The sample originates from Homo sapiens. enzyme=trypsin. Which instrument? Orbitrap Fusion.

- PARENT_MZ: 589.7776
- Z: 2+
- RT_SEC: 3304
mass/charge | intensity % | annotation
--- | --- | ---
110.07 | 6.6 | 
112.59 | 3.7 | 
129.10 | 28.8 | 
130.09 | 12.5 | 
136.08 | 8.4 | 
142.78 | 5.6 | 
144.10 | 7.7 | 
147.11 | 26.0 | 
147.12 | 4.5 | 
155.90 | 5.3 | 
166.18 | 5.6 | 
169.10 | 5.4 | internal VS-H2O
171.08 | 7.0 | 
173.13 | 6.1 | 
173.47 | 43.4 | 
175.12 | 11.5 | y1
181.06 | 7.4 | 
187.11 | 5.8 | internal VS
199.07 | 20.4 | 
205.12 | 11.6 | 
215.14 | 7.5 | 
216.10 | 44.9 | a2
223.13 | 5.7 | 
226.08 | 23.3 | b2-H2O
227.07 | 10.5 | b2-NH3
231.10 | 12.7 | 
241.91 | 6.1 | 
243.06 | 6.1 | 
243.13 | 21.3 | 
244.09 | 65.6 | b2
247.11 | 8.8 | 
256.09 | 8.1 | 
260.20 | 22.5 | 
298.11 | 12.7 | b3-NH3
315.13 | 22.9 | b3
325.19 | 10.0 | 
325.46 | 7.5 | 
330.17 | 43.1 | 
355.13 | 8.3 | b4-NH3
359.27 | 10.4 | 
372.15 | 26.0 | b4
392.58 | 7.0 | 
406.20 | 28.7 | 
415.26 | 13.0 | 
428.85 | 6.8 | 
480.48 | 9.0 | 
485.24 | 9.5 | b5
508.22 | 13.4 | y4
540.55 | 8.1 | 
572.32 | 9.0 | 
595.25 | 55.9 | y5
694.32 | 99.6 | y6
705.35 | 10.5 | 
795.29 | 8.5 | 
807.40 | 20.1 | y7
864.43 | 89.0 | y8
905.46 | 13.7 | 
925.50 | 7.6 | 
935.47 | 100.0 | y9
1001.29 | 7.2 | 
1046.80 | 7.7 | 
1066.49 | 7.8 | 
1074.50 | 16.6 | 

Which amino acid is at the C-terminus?
Arginine, i.e. R.

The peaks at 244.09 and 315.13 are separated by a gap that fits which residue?
The match is alanine (A): gap 71.04, residue mass 71.04.

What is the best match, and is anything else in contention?
NEAGIVSC(cm)TAR, 99%